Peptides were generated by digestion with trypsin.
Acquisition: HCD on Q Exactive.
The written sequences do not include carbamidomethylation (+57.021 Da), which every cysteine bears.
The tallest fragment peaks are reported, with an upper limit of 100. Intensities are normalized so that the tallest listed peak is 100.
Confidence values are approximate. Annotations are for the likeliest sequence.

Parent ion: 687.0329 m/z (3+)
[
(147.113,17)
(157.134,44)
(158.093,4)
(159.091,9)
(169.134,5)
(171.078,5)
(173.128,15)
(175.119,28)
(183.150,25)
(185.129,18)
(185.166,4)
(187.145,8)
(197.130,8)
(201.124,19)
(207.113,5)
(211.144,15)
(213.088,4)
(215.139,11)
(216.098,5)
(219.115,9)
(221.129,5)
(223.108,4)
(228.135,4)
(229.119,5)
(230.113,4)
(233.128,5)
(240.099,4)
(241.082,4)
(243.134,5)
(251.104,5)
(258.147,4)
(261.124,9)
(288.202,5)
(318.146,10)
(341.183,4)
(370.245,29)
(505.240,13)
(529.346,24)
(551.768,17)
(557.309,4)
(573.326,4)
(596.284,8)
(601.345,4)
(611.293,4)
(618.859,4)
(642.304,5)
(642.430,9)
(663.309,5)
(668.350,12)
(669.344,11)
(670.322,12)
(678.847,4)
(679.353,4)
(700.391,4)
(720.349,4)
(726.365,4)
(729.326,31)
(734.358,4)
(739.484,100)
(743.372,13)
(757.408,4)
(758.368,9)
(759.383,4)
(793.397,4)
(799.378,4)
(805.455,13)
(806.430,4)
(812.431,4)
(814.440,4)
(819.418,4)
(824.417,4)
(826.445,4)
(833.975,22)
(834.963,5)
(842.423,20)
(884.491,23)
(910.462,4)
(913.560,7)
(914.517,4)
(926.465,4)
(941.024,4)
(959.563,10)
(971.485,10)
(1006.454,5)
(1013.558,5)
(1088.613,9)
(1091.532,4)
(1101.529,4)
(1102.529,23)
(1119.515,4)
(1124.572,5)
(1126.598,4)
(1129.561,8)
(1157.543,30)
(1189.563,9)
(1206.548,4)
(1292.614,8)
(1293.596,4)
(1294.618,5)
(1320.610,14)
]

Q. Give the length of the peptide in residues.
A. The peptide is 17 residues long.

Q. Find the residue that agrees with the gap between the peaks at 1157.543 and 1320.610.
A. The residue matching the gap of 163.067 is tyrosine (Y), residue mass 163.063.

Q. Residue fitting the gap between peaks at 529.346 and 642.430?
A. Taking the difference yields 113.084, in agreement with leucine or isoleucine (L/I), residue mass 113.084.

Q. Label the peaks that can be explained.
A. 158.093: y1-NH3 | 175.119: y1 | 213.088: b2-H2O | 288.202: y2 | 318.146: GYP internal | 370.245: y6(2+) | 529.346: y4 | 642.430: y5 | 739.484: y6 | 743.372: b6 | 824.417: b7-H2O | 959.563: y8 | 971.485: b8 | 1088.613: y9 | 1157.543: b10 | 1292.614: a11 | 1320.610: b11

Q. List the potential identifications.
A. ETLRENVEEGYPILQLR (confidence 0.99)
Probable co-eluting peptide: AIYDIDRPDMISYSPYISHSAGDR/4 at m/z 686.33, with 185.129: b2 | 505.240: y5 | 729.326: y7 | 1102.529: y10 | 1189.563: y11